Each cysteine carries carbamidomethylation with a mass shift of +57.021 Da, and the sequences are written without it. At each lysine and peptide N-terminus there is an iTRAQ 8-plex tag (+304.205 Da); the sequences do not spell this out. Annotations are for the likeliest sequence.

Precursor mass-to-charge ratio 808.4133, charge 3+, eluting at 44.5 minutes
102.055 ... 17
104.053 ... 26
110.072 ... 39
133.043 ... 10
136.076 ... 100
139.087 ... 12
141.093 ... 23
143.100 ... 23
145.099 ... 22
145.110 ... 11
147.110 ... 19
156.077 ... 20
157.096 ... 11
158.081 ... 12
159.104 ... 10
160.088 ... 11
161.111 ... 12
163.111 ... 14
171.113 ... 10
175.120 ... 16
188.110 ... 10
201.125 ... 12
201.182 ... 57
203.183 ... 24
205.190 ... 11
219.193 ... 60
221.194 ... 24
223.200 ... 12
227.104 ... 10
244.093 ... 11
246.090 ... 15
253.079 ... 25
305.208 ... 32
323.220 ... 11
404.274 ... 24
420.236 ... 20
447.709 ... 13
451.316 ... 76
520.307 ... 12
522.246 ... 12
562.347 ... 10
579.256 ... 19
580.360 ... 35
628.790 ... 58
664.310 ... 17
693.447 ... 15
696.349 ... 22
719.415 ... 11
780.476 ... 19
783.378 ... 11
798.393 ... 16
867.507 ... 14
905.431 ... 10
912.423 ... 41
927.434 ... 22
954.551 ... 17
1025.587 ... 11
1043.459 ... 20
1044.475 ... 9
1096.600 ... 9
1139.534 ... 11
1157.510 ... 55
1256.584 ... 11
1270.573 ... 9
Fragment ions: 451.316 y1 | 580.360 y2 | 693.447 y3 | 780.476 y4 | 867.507 y5 | 954.551 y6 | 1025.587 y7 | 1096.600 y8 | 420.236 b1 | 696.349 b3 | 783.378 b4 | 912.423 b5 | 1043.459 b6 | 1157.510 b7 | 1256.584 b8 | 562.347 y2-H2O | 102.055 immonium E | 104.053 immonium M
Best match: DFESEMNVAAASSSLEK - 0.99
Modifications: only the fixed ones; Formula: C89[13C]14H167N25[15N]2O37S; Calculated monoisotopic mass: 2422.2147 Da; Matched intensity: 31%; Neutral mass: 2422.218 Da; Order not shown by the fragments: F2-E3

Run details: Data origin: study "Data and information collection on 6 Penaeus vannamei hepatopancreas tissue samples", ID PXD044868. Species of origin: Penaeus vannamei. The sample: material: hepatopancreas; treatment: white spot syndrome virus infection; time: 12 h post infection. The proteins underwent trypsin digestion. Data acquired on Q Exactive HF.